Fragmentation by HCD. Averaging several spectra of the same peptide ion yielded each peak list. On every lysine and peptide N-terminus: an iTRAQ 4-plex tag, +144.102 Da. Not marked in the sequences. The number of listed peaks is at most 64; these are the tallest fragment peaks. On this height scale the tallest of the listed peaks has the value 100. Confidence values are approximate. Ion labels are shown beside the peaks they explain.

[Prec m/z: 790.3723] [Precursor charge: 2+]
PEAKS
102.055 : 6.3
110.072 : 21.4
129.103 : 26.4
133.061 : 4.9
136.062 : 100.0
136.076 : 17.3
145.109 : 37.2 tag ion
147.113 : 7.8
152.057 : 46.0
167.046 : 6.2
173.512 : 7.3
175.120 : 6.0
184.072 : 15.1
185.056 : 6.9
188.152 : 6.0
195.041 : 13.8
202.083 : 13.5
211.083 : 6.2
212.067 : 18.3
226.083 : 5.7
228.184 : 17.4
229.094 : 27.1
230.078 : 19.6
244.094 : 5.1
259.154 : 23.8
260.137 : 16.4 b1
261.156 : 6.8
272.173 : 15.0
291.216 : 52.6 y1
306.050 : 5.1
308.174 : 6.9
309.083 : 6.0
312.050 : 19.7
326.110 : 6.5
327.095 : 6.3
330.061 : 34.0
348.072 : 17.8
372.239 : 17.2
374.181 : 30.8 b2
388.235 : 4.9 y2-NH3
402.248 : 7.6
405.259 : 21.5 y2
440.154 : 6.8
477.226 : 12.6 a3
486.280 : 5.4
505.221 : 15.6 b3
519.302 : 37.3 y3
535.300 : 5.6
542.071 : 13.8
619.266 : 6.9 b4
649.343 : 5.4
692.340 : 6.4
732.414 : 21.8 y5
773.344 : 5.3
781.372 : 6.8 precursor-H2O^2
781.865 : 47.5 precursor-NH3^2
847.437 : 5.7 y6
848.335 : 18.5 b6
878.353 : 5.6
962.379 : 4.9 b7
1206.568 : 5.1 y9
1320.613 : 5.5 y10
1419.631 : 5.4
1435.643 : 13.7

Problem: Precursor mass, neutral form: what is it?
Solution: Evaluating 2 × (m/z − 1.00728) gives 1578.730 Da.

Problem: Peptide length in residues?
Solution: The peptide has 11 residues.

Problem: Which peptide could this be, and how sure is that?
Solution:
#1 DNMNNDNVNNK | 99%